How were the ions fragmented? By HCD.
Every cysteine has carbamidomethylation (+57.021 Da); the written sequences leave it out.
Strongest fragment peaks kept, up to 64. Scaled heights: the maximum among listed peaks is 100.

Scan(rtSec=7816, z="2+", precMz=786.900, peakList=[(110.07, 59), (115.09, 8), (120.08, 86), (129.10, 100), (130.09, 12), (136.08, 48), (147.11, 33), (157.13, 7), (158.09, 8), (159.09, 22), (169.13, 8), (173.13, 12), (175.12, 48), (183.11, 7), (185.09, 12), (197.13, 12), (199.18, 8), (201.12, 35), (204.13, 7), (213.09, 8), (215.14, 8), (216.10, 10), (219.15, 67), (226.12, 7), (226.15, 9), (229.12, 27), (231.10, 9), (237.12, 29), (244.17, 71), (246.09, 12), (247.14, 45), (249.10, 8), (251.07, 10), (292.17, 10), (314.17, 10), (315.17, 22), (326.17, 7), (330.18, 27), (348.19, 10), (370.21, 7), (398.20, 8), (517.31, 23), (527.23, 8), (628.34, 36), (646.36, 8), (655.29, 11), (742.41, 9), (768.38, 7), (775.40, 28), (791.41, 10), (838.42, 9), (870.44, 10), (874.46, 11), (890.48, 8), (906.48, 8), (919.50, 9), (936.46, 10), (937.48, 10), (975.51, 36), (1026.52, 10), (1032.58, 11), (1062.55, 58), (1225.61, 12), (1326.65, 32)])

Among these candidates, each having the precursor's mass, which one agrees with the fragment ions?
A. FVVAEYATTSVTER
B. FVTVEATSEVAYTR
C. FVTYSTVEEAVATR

C

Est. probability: 99%
Labelled peaks: 120.08 [F immonium]; 219.15 [a2]; 1062.55 [y10]; 136.08 [Y immonium]; 175.12 [y1]; 247.14 [b2]; 628.34 [y6-H2O]; 975.51 [y9]; 201.12 [internal VT]; 1326.65 [y12]; 775.40 [y7]; 330.18 [b3-H2O]; 229.12 [internal VE]; 517.31 [y5]; 173.13 [internal VT-CO]; 1225.61 [y11]; 874.46 [y8]; 348.19 [b3]; 646.36 [y6]; 158.09 [y1-NH3]; 183.11 [internal VT-H2O]